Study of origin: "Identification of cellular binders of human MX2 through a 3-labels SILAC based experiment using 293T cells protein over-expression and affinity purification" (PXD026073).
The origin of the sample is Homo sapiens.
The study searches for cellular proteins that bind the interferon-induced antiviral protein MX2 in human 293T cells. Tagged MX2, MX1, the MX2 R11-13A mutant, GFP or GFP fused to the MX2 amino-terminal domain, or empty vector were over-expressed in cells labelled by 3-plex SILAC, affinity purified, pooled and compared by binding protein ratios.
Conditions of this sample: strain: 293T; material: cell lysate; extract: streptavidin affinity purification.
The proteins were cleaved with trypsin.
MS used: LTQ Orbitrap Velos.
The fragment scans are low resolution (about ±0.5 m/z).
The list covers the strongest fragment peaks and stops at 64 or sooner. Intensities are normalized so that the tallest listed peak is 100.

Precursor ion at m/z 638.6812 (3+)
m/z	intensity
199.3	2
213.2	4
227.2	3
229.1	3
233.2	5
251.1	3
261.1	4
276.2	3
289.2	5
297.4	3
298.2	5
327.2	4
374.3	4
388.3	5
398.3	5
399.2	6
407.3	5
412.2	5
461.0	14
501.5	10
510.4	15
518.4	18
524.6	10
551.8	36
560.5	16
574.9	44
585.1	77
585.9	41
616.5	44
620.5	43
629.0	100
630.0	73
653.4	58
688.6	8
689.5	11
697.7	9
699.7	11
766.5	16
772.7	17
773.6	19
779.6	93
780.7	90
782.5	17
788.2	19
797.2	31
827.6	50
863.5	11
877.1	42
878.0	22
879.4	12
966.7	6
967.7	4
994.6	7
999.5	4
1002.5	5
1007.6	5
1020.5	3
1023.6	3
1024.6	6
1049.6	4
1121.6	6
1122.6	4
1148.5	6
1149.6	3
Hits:
1. FLHC[+57.0215]TEK[+4.0251]DLIPYLEK[+4.0251] [99%]
Explained intensity: 22%; Backbone bonds with an ion: 7 of 14; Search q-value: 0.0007; Protein match: U5 small nuclear ribonucleoprotein 200 kDa helicase (SNRNP200, O75643); Location: 1589-1603
Fragment assignments:
199.3	2	n/a
213.2	4	n/a
227.2	3	n/a
229.1	3	n/a
233.2	5	a2
251.1	3	n/a
261.1	4	b2
276.2	3	n/a
289.2	5	n/a
297.4	3	n/a
298.2	5	n/a
327.2	4	y5^2
374.3	4	n/a
388.3	5	n/a
398.3	5	b3
399.2	6	n/a
407.3	5	n/a
412.2	5	n/a
461.0	14	b7^2
501.5	10	n/a
510.4	15	n/a
518.4	18	b8^2
524.6	10	n/a
551.8	36	n/a
560.5	16	n/a
574.9	44	b9^2
585.1	77	n/a
585.9	41	n/a
616.5	44	n/a
620.5	43	n/a
629.0	100	n/a
630.0	73	n/a
653.4	58	y5
688.6	8	n/a
689.5	11	n/a
697.7	9	n/a
699.7	11	n/a
766.5	16	y6
772.7	17	n/a
773.6	19	n/a
779.6	93	n/a
780.7	90	n/a
782.5	17	n/a
788.2	19	b6
797.2	31	n/a
827.6	50	y13^2
863.5	11	n/a
877.1	42	n/a
878.0	22	n/a
879.4	12	y7
966.7	6	n/a
967.7	4	n/a
994.6	7	y8
999.5	4	n/a
1002.5	5	n/a
1007.6	5	n/a
1020.5	3	n/a
1023.6	3	n/a
1024.6	6	n/a
1049.6	4	n/a
1121.6	6	n/a
1122.6	4	n/a
1148.5	6	b9
1149.6	3	b9 isotope